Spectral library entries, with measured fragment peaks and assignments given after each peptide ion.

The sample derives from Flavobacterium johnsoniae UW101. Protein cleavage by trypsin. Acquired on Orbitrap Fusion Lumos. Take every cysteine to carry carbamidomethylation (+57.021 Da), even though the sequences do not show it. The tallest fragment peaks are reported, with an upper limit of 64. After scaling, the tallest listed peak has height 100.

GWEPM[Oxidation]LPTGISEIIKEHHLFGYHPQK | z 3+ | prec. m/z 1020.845
181.0962; I=21 int. PT-H2O,
187.0858; I=9,
191.0804; I=5,
198.1228; I=6 int. PQ-CO,
199.1066; I=8 int. PT,
216.1120; I=29 a2,
217.0993; I=6 int. PM[Oxidation]-CO,
226.1174; I=31 int. PQ,
233.1308; I=9,
240.1328; I=5,
244.1069; I=45 b2,
244.1284; I=6,
245.0943; I=100 int. PM[Oxidation],
251.1493; I=6 int. HL,
256.1278; I=9 int. PTG,
258.1434; I=8 y2-NH3,
262.1203; I=6,
275.1699; I=6 y2,
294.1797; I=12,
330.1835; I=6,
337.1856; I=8,
341.2168; I=13,
356.1255; I=27,
358.1773; I=35 int. PM[Oxidation]L,
369.2113; I=12 int. LPTG,
372.2220; I=71 y3,
373.1485; I=5 b3,
491.2690; I=7 y4-H2O,
509.2796; I=11 y4,
567.2731; I=10,
585.2843; I=12 int. PTGISE,
618.2980; I=8,
670.3724; I=6,
698.3661; I=14,
727.3651; I=6,
729.3625; I=13 y6,
755.3568; I=9,
811.4495; I=6,
876.4311; I=18 y7,
980.4876; I=7,
982.0051; I=9 y16^2,
989.5139; I=17 y8,
1055.5303; I=5,
1067.0601; I=6 y18^2,
1068.5782; I=10,
1093.5519; I=7,
1126.5698; I=27 y9,
1149.5476; I=11,
1157.5986; I=10,
1166.1052; I=34 y20^2,
1166.6062; I=59 y20^2 isotope,
1222.6423; I=10 y21^2,
1263.6282; I=22 y10,
1313.1935; I=5,
1342.6995; I=6,
1374.6509; I=6 y11-H2O,
1392.6638; I=15 y11,
1455.7637; I=6,
1520.7611; I=14 y12,
1521.7620; I=14 y12 isotope,
1591.7833; I=6,
1633.8356; I=14 y13,
1959.9858; I=7,
1960.9838; I=11
Match probability: 99%

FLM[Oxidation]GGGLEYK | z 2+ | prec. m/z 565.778
120.0798; I=93 F immonium,
127.0491; I=4,
129.1012; I=13 y1-H2O,
130.0853; I=7 y1-NH3,
136.0747; I=12 Y immonium,
147.1117; I=17 y1,
175.1179; I=6,
180.1008; I=16,
197.1272; I=3,
205.0629; I=5 int. M[Oxidation]G,
233.1636; I=100 a2,
257.1591; I=5,
261.1248; I=5 int. LM[Oxidation],
261.1584; I=25 b2,
285.1541; I=5 int. GGGL,
289.0951; I=6,
292.1639; I=5 y2-H2O,
310.1749; I=41 y2,
319.1058; I=3 int. M[Oxidation]GGG,
326.1824; I=3,
332.1594; I=3,
340.1961; I=4,
343.2071; I=7,
344.1952; I=10 b3-CH4SO,
368.1909; I=7,
396.1857; I=3,
403.1950; I=3,
403.7038; I=18 y8-CH4SO^2,
408.1931; I=7 b3,
414.1957; I=7,
421.2059; I=14 y3-H2O,
432.1885; I=5,
435.7029; I=8 y8^2,
439.2168; I=12 y3,
456.2903; I=7,
460.2455; I=10 y9-CH4SO^2,
469.2382; I=3,
492.2434; I=5 y9^2,
497.2329; I=13,
533.2385; I=3,
533.7795; I=6 p-CH4SO^2,
549.2637; I=5,
552.3000; I=3 y4,
561.2299; I=5,
571.3165; I=5,
577.2583; I=4,
609.3213; I=10 y5,
657.2958; I=4,
660.2975; I=6,
666.3419; I=16 y6,
718.3837; I=4,
723.3627; I=89 y7,
724.2936; I=3,
728.3322; I=7,
733.3470; I=5,
757.3835; I=6 b8-CH4SO,
779.3754; I=8,
806.3995; I=72 y8-CH4SO,
841.4128; I=4,
852.3859; I=4 y8-H2O,
870.3968; I=60 y8,
919.4805; I=6 y9-CH4SO,
958.4563; I=5,
983.4803; I=5 y9
Match probability: 99%

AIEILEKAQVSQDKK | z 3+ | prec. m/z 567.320
147.1118; I=19 y1,
157.1324; I=100 a2,
166.0600; I=29,
185.1273; I=37 b2,
187.1430; I=65,
197.1273; I=8,
199.1794; I=7,
209.1385; I=14,
215.1378; I=71,
220.1067; I=20,
235.1179; I=8,
235.1429; I=9,
237.1334; I=51,
240.1330; I=11,
243.1327; I=22,
245.0756; I=8,
257.1382; I=6,
258.1426; I=7,
266.1230; I=6,
275.2062; I=25 y2,
285.1329; I=6,
314.1697; I=19 b3,
314.2059; I=12,
328.6774; I=5,
329.1790; I=5 int. EKA,
333.1754; I=6,
356.2161; I=7 int. IEI,
363.1758; I=8,
384.2011; I=11,
405.2107; I=5,
422.2369; I=8,
447.2169; I=5,
516.2930; I=14 y9^2,
517.2209; I=41,
559.2949; I=16,
571.8080; I=9 y10-H2O^2,
577.2614; I=5,
580.8125; I=11 y10^2,
605.3212; I=23 y5,
637.3550; I=39 y11^2,
656.3470; I=56,
666.3765; I=4,
693.8962; I=24 y12^2,
704.3878; I=13 y6,
748.3056; I=15,
749.3078; I=23,
749.4120; I=21 y13-H2O^2,
758.4165; I=45 y13^2,
776.3856; I=5,
815.4245; I=8 y7-NH3,
819.4089; I=23,
832.4462; I=12 y7,
878.3600; I=5,
879.3535; I=7,
895.3715; I=24,
896.3748; I=87,
903.4825; I=38 y8,
918.4756; I=26,
999.5064; I=5,
1031.5757; I=21 y9,
1112.5848; I=4,
1160.6158; I=14 y10,
1241.6293; I=8,
1273.6997; I=8 y11
Match probability: 99%

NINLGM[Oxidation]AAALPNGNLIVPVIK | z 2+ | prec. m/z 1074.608
169.1325; I=6 int. VP-CO,
197.1274; I=21 int. VP,
200.1382; I=28 a2,
228.1331; I=41 b2,
260.1955; I=25 y2,
285.1545; I=9 int. NLG,
296.1955; I=5 int. VPV,
310.2113; I=11 int. IVP,
325.1491; I=5 b3-NH3,
342.1755; I=27 b3,
354.1750; I=5,
359.2631; I=4 y3,
366.1391; I=5,
368.1905; I=4,
383.1656; I=15 int. PNGN,
408.2228; I=5,
432.1887; I=5 int. NLGM[Oxidation],
451.2283; I=6,
455.2588; I=9 b4,
456.3159; I=100 y4,
462.1954; I=8,
467.2588; I=8,
468.2560; I=9,
479.2227; I=17,
495.2543; I=6 b5-NH3,
496.2488; I=29 int. PNGNL,
512.2801; I=6 b5,
531.2575; I=5,
555.3834; I=26 y5,
557.2369; I=6,
564.3113; I=8,
575.2753; I=6,
581.3376; I=13,
592.3060; I=25,
595.3167; I=6 b6-CH4SO,
609.3318; I=30 int. PNGNLI,
628.2734; I=7,
659.3143; I=4 b6,
668.4666; I=6 y6,
680.4039; I=7,
691.3732; I=23,
696.2964; I=5,
708.3990; I=27,
720.3599; I=4,
722.4153; I=5,
737.3890; I=4 b8-CH4SO,
767.3356; I=4,
784.3626; I=7 b8-NH3,
791.4027; I=4,
801.3876; I=7 b8,
804.4565; I=4,
808.4259; I=4 b9-CH4SO,
855.3977; I=7 b9-NH3,
872.4252; I=7 b9,
904.5102; I=5,
921.5089; I=5 b10-CH4SO,
1017.5958; I=5 y20^2,
1146.6803; I=6 y11-NH3,
1163.7050; I=57 y11,
1276.7877; I=12 y12,
1347.8248; I=11 y13,
1418.8624; I=7 y14,
1444.7944; I=7,
1489.9014; I=4 y15
Match probability: 99%

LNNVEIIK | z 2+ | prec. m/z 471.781
129.1013; I=33 y1-H2O,
130.0853; I=37 y1-NH3,
131.1170; I=7,
136.0748; I=5,
141.1013; I=10,
147.1118; I=72 y1,
169.0961; I=5,
183.1118; I=58,
186.1226; I=15 int. NV-CO,
194.0800; I=8,
199.1795; I=8,
200.1382; I=19 a2,
211.1066; I=48 b2-NH3,
212.0654; I=7,
214.1175; I=41 int. NV,
215.1379; I=8 int. EI-CO,
228.1331; I=69 b2,
229.0919; I=27 int. NN,
229.1172; I=18 int. VE,
231.1116; I=5,
242.1852; I=9 y2-H2O,
243.1329; I=16 int. EI,
255.1442; I=8,
260.1955; I=58 y2,
270.1798; I=5,
311.1337; I=14,
325.1491; I=14 b3-NH3,
326.1331; I=7,
328.1601; I=33 int. NNV,
341.1919; I=6,
342.1756; I=13 b3,
342.2005; I=18 int. VEI,
343.1593; I=70 int. NVE,
373.2789; I=42 y3,
379.1957; I=26,
396.2221; I=8,
397.2059; I=8,
423.1487; I=14,
440.1754; I=31,
441.2445; I=5 b4,
456.2429; I=40 int. NVEI,
457.2018; I=48 int. NNVE,
468.1701; I=5,
484.3102; I=19 y4-H2O,
502.3207; I=58 y4,
508.2371; I=9,
512.3041; I=6,
525.2643; I=6,
536.2325; I=19,
542.2903; I=5 a5,
553.2593; I=20 b5-NH3,
570.2847; I=23 b5,
601.3883; I=34 y5,
621.3207; I=5,
649.3154; I=9,
666.3424; I=6 b6-NH3,
681.3766; I=7,
683.3702; I=5 b6,
698.4038; I=12 y6-NH3,
715.4304; I=89 y6,
795.4207; I=20,
812.4461; I=32 y7-NH3,
829.4725; I=100 y7,
840.4412; I=12
Match probability: 99%

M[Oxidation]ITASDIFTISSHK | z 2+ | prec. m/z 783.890
141.1013; I=4,
145.0962; I=4 int. TA-CO,
148.0417; I=4,
152.1060; I=3,
156.0757; I=4,
169.1325; I=46,
173.0910; I=4 int. TA,
183.1481; I=6,
197.1274; I=15 b2-CH4SO,
215.1378; I=3 int. IT,
225.0972; I=7 int. SH,
233.1307; I=100 a2,
252.1334; I=3,
261.1254; I=36 b2,
266.1599; I=13 y2-H2O,
270.1437; I=4,
280.1644; I=5,
284.1705; I=19 y2,
296.1588; I=4,
298.1750; I=13 b3-CH4SO,
300.1366; I=3,
312.1293; I=5 int. SSH,
316.1494; I=4 int. SDI,
318.1460; I=3,
330.1390; I=4,
344.1621; I=12 b3-H2O,
344.1950; I=3,
351.2011; I=5,
353.1920; I=3 y3-H2O,
357.1381; I=3,
362.1727; I=20 b3,
369.2117; I=3 b4-CH4SO,
371.2019; I=13 y3,
375.1494; I=6 int. TASD,
415.1991; I=4 b4-H2O,
433.2088; I=2 b4,
440.2234; I=7 y4-H2O,
458.2338; I=30 y4,
470.2240; I=5,
488.2337; I=4,
498.2673; I=3,
526.2610; I=2,
546.2542; I=5,
553.2590; I=2,
571.3172; I=13 y5,
617.2905; I=4,
645.3291; I=3,
654.3515; I=4 y6-H2O,
659.3372; I=3,
672.3643; I=17 y6,
718.3380; I=4,
801.4189; I=4 y7-H2O,
819.4321; I=24 y7,
831.4208; I=3 b8-CH4SO,
932.5146; I=13 y8,
1006.4758; I=3,
1047.5419; I=9 y9,
1116.5609; I=3 y10-H2O,
1134.5720; I=18 y10,
1187.6003; I=4 y11-H2O,
1205.6095; I=16 y11,
1288.6454; I=5 y12-H2O,
1306.6556; I=29 y12,
1429.7295; I=3
Match probability: 99%